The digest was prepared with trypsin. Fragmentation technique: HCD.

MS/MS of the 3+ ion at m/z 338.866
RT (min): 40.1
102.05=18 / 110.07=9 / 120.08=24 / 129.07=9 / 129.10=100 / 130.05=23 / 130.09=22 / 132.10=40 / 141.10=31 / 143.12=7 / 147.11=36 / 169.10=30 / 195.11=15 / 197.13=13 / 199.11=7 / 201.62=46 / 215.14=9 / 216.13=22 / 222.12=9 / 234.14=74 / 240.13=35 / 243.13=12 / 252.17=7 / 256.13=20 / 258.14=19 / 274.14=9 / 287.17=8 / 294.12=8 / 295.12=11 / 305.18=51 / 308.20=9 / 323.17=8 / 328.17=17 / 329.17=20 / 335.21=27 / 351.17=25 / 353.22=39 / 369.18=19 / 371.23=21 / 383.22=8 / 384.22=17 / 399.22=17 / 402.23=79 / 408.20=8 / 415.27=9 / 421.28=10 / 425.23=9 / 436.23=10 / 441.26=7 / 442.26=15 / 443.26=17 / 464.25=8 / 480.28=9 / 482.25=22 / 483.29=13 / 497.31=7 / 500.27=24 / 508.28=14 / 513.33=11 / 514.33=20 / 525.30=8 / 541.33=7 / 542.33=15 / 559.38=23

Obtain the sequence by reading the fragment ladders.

Converting the precursor at m/z 338.866 (3+) to neutral mass gives 1013.576 Da.

y series (read from the C-terminus; start 19.018, water plus a proton):
y1 147.11: +128.09 = K
y2 234.14: +87.03 = S
y3 305.18: +71.04 = A
y4 402.23: +97.05 = P
MH+ minus the last y ion: 612.35 = a gap that this step does not resolve

Take a proton (1.007) as the start and read the b series from the N-terminus:
b2 258.14: +257.13 = a gap, perhaps A + W, or E + K, or R + T
b3 371.23: +113.09 = L/I
b4 500.27: +129.04 = E

Given the precursor mass, the b ion at 500.27 and the y ion at 402.23 break bonds that are 113.09 apart: L/I

Combined: (257.13 Da)LELPASK. These steps give only the mass of each gap. L is written for L/I.

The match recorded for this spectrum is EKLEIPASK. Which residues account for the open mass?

EK weighs 257.138, for the gap of 257.13.
Peptide mass: 1013.576 Da (calculated).

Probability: 0.99
Fragment annotation: 102.05 (a1) | 129.10 (y1-H2O) | 130.09 (y1-NH3) | 141.10 (int(PA-CO)) | 147.11 (y1) | 169.10 (int(PA)) | 201.62 (y4(2+)) | 215.14 (int(LE-CO)) | 216.13 (y2-H2O) | 234.14 (y2) | 240.13 (b2-H2O) | 243.13 (int(LE)) | 256.13 (int(PAS)) | 258.14 (b2) | 287.17 (y3-H2O) | 305.18 (y3) | 353.22 (b3-H2O) | 371.23 (b3) | 384.22 (y4-H2O) | 402.23 (y4) | 482.25 (b4-H2O) | 497.31 (y5-H2O) | 500.27 (b4)